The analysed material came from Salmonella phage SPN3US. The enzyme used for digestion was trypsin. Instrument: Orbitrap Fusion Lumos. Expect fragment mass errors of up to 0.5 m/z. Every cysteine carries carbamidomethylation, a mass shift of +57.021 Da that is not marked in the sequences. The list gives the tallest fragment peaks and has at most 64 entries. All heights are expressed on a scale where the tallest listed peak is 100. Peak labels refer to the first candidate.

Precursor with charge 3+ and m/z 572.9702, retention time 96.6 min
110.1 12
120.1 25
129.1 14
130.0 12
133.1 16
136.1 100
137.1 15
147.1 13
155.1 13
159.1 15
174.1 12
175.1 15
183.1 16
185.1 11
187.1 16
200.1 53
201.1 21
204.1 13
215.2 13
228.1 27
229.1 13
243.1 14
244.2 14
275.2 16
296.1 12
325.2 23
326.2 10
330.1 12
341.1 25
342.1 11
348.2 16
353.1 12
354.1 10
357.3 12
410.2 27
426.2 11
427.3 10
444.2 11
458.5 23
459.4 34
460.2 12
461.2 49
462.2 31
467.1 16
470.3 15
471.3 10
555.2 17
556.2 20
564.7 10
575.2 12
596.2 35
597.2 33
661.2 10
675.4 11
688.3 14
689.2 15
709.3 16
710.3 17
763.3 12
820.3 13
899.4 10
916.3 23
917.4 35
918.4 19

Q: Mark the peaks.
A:
mz,ion
200.1,a2
461.2,y4
228.1,b2
410.2,y8²⁺
341.1,b3
275.2,y3
159.1,imm W
470.3,b4
688.3,b5
204.1,y2
147.1,y1
675.4,y6

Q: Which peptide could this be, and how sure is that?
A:
1. NLIEW[+31.9898]LPGSTIWAGK 0.90